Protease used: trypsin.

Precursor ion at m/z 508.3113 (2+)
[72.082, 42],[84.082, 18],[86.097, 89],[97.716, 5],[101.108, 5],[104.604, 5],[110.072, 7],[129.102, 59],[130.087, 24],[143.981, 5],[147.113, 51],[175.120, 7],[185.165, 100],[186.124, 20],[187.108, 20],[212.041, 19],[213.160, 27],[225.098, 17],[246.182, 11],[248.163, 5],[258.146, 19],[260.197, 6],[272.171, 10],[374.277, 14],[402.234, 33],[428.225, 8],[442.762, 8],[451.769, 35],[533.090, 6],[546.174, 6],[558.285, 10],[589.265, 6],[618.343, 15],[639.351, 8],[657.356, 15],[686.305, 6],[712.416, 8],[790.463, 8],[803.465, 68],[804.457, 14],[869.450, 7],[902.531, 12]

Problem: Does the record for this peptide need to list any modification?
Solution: No modifications to list.

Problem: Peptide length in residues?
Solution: 9 amino acid residues.

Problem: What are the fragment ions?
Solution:
mz,ion
147.113,y_1 +K
246.182,y_2 +V
374.277,y_3 +K
618.343,y_5 +ED
803.465,y_7 +GK
402.234,y_7++
902.531,y_8 +V
451.769,y_8++
213.160,b_2 +IV
129.102,y_1-H2O
130.087,y_1-NH3
442.762,y_8-H2O++
185.165,a_2
186.124,int GK
258.146,int KE
72.082,Imm-V
84.082,Imm-K-NH3
86.097,Imm-L/I
101.108,Imm-K

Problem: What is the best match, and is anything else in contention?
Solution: IVGKEDKVK 0.99

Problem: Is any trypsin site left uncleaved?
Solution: 2 skipped, after K4 and K7.

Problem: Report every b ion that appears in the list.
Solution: b2.

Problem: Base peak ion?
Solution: The peak at m/z 185.165 is assigned to a_2, which represents the first 2 residues (IV), charge 1+, minus CO.

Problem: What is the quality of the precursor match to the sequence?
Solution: m/z calculated: 508.3109. Resulting error: +0.7 ppm.